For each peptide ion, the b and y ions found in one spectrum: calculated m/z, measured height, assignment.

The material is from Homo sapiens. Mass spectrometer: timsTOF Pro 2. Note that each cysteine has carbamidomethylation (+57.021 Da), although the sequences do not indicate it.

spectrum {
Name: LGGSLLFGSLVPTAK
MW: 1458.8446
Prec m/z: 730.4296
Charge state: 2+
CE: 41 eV
315.1663; 31 "b4" / 416.2504; 68 "y4" / 428.2504; 95 "b5" / 515.3188; 53 "y5" / 715.4349; 37 "y7"
772.4564; 100 "y8" / 832.4564; 38 "b9" / 919.5247; 52 "y9" / 1032.6088; 33 "y10" / 1044.6088; 52 "b11"
}

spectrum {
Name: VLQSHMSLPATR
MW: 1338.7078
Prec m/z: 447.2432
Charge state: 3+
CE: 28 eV
444.2565; 56 "y4" / 456.7396; 84 "y8++" / 497.2629; 81 "b9++" / 500.2556; 85 "y9++" / 564.2849; 100 "y10++"
565.3093; 52 "b5" / 583.3054; 8 "b11++" / 620.8270; 97 "y11++" / 644.3726; 51 "y6" / 775.4131; 41 "y7"
783.3818; 42 "b7" / 896.4658; 58 "b8" / 912.4720; 61 "y8" / 999.5040; 60 "y9"
}

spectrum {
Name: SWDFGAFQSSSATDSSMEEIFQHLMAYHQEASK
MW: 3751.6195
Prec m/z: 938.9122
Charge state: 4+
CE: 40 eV
389.1456; 61 "b3" / 434.2245; 38 "y4" / 536.2140; 61 "b4" / 562.2831; 89 "y5" / 593.2354; 38 "b5"
657.8166; 59 "y11++" / 664.2725; 100 "b6" / 699.3420; 49 "y6" / 721.8459; 63 "y12++" / 811.3409; 53 "b7"
851.9221; 53 "y14++" / 862.4053; 34 "y7" / 939.3995; 56 "b8" / 980.9647; 57 "y16++" / 1046.4850; 51 "y17++"
1064.4829; 24 "y9" / 1090.0010; 41 "y18++" / 1113.4636; 28 "b10" / 1133.5170; 27 "y19++" / 1177.5670; 28 "y10"
1191.0305; 48 "y20++" / 1241.5543; 29 "y21++" / 1277.0729; 69 "y22++" / 1320.5889; 47 "y23++" / 1364.1049; 32 "y24++"
1407.6208; 46 "y25++" / 1471.6501; 41 "y26++"
}

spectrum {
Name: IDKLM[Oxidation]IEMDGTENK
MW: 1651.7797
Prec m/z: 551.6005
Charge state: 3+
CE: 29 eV
261.1557; 16 "y2" / 357.2133; 58 "b3" / 430.2333; 100 "b7++" / 470.2973; 55 "b4" / 491.2460; 30 "y4"
548.2675; 51 "y5" / 592.2521; 9 "y10++" / 617.3327; 82 "b5" / 663.2944; 57 "y6" / 712.8416; 70 "y12++"
730.4167; 77 "b6" / 753.8444; 100 "b13++" / 770.3551; 83 "y13++" / 794.3349; 93 "y7" / 859.4594; 77 "b7"
923.3775; 54 "y8" / 990.4999; 77 "b8" / 1183.4969; 35 "y10"
}